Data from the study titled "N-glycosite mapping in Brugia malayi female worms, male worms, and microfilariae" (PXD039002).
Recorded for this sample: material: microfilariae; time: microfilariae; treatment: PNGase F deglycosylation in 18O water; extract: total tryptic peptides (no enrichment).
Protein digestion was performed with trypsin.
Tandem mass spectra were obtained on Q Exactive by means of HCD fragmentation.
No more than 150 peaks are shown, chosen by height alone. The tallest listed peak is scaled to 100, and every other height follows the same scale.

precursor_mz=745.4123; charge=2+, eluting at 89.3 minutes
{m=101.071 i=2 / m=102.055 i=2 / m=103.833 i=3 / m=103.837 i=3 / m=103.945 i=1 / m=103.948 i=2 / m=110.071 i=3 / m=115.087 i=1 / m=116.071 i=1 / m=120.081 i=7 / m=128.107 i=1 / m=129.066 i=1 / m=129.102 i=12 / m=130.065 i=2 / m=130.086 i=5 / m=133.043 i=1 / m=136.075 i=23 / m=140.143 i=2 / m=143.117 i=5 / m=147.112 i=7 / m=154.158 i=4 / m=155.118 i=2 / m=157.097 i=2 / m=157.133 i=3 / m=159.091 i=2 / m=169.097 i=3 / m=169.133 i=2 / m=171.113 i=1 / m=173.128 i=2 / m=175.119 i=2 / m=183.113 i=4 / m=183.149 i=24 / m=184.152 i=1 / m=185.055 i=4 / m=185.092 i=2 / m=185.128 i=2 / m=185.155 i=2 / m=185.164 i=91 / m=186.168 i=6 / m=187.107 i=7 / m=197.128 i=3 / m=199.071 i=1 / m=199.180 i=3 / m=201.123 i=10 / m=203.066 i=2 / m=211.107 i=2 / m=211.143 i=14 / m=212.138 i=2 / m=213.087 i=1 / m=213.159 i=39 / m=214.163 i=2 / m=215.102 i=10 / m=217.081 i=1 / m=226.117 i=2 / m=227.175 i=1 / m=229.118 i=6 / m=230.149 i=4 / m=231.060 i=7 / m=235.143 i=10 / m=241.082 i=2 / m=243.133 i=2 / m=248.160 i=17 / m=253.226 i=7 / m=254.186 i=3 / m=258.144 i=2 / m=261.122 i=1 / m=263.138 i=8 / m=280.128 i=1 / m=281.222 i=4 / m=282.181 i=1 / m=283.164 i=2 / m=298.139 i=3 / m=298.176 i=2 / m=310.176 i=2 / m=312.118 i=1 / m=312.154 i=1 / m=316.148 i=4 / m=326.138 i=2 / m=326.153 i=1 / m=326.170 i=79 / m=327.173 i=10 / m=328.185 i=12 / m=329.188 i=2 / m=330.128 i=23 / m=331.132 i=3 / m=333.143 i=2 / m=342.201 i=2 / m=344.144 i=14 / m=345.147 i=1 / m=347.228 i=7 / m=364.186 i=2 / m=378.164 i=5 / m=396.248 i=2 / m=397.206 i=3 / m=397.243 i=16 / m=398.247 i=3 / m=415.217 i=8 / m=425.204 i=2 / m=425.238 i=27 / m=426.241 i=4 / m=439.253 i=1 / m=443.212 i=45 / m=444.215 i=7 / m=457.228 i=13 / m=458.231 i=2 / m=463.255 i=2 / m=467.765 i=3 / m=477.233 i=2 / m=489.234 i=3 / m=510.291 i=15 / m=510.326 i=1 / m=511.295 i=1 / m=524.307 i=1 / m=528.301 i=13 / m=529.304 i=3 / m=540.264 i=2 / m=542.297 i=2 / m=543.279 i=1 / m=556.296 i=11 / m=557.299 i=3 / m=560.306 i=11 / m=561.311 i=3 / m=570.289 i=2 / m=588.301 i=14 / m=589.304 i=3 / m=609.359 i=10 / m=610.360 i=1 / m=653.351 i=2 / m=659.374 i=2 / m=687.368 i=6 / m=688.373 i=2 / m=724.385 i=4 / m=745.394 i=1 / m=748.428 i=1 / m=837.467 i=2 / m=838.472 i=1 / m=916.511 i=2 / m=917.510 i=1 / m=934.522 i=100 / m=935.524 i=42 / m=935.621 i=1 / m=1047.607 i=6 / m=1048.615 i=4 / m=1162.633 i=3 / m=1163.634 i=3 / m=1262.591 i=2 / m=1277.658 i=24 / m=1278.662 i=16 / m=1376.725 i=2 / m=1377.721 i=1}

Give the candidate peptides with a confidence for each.
IVDDIPLDVYVTK
Confidence: very high
Other contenders: none found

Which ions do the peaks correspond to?
m/z 129.102: y1-H2O
m/z 130.086: y1-NH3
m/z 136.075: imm. Y
m/z 147.112: y1
m/z 173.128: internal-VT-CO
m/z 183.113: internal-VT-H2O
m/z 183.149: internal-IP-CO
m/z 184.152: internal-IP-CO M+1
m/z 185.164: a2
m/z 186.168: a2 M+1
m/z 187.107: internal-VD-CO
m/z 201.123: internal-VT
m/z 203.066: internal-DD-CO
m/z 211.143: internal-IP
m/z 213.159: b2
m/z 214.163: b2 M+1
m/z 215.102: internal-VD
m/z 229.118: internal-DI
m/z 230.149: y2-H2O
m/z 231.060: internal-DD
m/z 235.143: internal-VY-CO
m/z 248.160: y2
m/z 263.138: internal-VY
m/z 310.176: b3-H2O
m/z 326.170: internal-DIP
m/z 327.173: internal-DIP M+1
m/z 328.185: b3
m/z 329.188: b3 M+1
m/z 330.128: internal-VDD
m/z 331.132: internal-VDD M+1
m/z 344.144: internal-DDI
m/z 345.147: internal-DDI M+1
m/z 347.228: y3
m/z 364.186: internal-YVT
m/z 378.164: internal-DVY
m/z 415.217: a4
m/z 425.204: b4-H2O
m/z 425.238: internal-PLDV
m/z 426.241: internal-PLDV M+1
m/z 439.253: internal-DIPL
m/z 443.212: b4
m/z 444.215: b4 M+1
m/z 463.255: internal-VYVT
m/z 467.765: y8++
m/z 477.233: internal-DVYV
m/z 510.291: y4
m/z 511.295: y4 M+1
m/z 524.307: y9++
m/z 528.301: a5
m/z 529.304: a5 M+1
m/z 556.296: b5
m/z 557.299: b5 M+1
m/z 588.301: internal-PLDVY
m/z 589.304: internal-PLDVY M+1
m/z 609.359: y5
m/z 610.360: y5 M+1
m/z 653.351: b6
m/z 687.368: internal-PLDVYV
m/z 688.373: internal-PLDVYV M+1
m/z 724.385: y6
m/z 748.428: b7-H2O
m/z 837.467: y7
m/z 838.472: y7 M+1
m/z 916.511: y8-H2O
m/z 917.510: y8-H2O M+1
m/z 934.522: y8
m/z 935.524: y8 M+1
m/z 1047.607: y9
m/z 1048.615: y9 M+1
m/z 1162.633: y10
m/z 1163.634: y10 M+1
m/z 1277.658: y11
m/z 1278.662: y11 M+1
m/z 1376.725: y12
m/z 1377.721: y12 M+1

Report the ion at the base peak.
The ion at m/z 934.522 is y8, corresponding to the last 8 residues (PLDVYVTK), charge 1+.

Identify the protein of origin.
Bm7191 (Bm7191, A0A0I9NBN2), residues 375 to 387.

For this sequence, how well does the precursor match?
+1.7 ppm, based on a calculated m/z of 745.4111.